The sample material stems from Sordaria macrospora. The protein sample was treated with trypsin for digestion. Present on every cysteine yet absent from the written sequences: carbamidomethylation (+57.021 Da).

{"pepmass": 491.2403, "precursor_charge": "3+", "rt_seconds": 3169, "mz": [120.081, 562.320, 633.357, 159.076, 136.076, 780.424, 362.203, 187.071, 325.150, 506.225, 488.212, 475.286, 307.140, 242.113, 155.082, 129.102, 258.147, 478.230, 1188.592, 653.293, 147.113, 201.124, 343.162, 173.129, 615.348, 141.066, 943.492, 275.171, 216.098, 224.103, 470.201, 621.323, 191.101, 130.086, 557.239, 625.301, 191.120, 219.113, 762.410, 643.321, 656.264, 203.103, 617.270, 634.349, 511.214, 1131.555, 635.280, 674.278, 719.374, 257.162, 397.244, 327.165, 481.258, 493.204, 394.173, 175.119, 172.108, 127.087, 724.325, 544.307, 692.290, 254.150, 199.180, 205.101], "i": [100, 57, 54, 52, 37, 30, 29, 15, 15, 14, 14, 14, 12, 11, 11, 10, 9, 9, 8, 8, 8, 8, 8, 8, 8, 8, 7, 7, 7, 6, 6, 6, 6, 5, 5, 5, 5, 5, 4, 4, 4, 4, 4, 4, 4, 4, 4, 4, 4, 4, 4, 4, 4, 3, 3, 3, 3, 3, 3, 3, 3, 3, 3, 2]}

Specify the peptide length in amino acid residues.
14 residues in total.

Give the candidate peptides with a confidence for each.
DAPGSTYFASLSQK, probability 99%

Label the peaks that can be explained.
120.08,F immonium
562.32,y5+
633.36,y6+
159.08,a2+
136.08,Y immonium
780.42,y7+
362.20,y3+
187.07,b2+
506.23,int. PGSTY
475.29,y4+
242.11,int. PGS
155.08,int. PG
129.10,y1-H2O+
258.15,y2-NH3+
1188.59,y11+
653.29,int. PGSTYF
147.11,y1+
201.12,int. SL
343.16,int. PGST
173.13,int. SL-CO
615.35,y6-H2O+
943.49,y8+
275.17,y2+
216.10,int. SQ
224.10,int. PGS-H2O
130.09,y1-NH3+
191.12,int. FA-CO
219.11,int. FA
762.41,y7-H2O+
643.32,y12++
511.21,b6-H2O+
674.28,b7-H2O+
257.16,y2-H2O+
127.09,int. PG-CO
544.31,y5-H2O+
692.29,b7+

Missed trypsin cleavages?
No.